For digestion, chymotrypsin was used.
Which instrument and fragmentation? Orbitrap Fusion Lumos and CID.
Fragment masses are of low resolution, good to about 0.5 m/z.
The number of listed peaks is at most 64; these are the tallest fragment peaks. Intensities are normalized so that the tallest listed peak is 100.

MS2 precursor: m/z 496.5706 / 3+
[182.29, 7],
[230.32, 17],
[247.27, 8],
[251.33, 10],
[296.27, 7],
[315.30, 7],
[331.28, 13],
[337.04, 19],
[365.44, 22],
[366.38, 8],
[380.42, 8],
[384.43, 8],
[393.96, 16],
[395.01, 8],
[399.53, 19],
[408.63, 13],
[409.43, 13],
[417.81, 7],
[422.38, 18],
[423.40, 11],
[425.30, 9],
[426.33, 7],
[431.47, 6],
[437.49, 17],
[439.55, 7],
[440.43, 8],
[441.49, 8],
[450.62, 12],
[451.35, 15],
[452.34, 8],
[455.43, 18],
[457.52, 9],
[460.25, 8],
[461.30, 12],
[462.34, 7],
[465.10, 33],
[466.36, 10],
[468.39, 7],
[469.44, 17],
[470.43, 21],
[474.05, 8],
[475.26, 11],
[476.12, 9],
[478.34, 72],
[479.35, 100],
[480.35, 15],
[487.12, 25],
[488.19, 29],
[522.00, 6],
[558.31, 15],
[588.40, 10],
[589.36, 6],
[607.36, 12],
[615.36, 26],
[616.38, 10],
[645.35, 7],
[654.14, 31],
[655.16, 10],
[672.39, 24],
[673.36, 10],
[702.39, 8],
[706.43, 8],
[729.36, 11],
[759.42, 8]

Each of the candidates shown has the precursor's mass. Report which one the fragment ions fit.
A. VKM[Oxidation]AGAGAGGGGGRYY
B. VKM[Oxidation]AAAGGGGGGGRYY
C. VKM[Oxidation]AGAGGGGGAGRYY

It's B: VKM[Oxidation]AAAGGGGGGGRYY. b and y ions matched to peaks: 17 for A, 20 for B and 7 for C.

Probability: 99%
Ion assignments: 182.29 y(1); 251.33 y(3)^2; 365.44 y(7)^2; 380.42 b(9)^2; 393.96 y(8)^2; 422.38 y(9)^2; 437.49 b(11)^2; 522.00 y(12)^2; 558.31 y(4); 588.40 b(6); 615.36 y(5); 616.38 y(5)+i; 645.35 b(7); 654.14 b(15)^2; 672.39 y(6); 673.36 y(6)+i; 702.39 b(8); 729.36 y(7); 759.42 b(9)